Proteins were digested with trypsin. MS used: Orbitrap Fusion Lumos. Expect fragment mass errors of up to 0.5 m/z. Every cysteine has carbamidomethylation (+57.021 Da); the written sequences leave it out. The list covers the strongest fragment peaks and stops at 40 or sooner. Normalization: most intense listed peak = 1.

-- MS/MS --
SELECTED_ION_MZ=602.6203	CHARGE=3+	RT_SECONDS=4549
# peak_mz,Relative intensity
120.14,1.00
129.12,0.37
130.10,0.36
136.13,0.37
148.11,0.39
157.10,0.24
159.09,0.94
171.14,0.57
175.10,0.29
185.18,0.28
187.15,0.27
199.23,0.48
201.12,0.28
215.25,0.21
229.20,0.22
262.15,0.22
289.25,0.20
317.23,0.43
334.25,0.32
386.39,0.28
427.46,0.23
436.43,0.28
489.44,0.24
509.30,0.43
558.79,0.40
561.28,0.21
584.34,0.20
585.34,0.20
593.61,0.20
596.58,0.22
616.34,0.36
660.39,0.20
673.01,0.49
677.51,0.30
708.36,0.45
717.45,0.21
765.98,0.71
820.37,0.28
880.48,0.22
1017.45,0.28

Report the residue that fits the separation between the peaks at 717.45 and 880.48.
It works out to 163.03, which fits methionine (M) with dioxidation (residue mass 163.03).

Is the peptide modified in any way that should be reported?
Yes, it carries dioxidation on M10.

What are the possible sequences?
AGFDAIDVHM[Dioxidation]SDLLGGR (probable)

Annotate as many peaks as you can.
175.10 y1; 289.25 y3; 717.45 y7; 880.48 y8; 1017.45 y9; 509.30 y9²⁺; 558.79 y10²⁺; 616.34 y11²⁺; 673.01 y12²⁺; 708.36 y13²⁺; 765.98 y14²⁺; 129.12 b2; 157.10 y1-H2O; 215.25 y2-NH3; 386.39 b8-H2O²⁺; 596.58 precursor-H2O³⁺; 120.14 F immonium

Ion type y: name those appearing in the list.
y1, y3, y7, y8, y9, y10, y11, y12, y13 and y14.

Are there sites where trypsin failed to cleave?
No missed sites.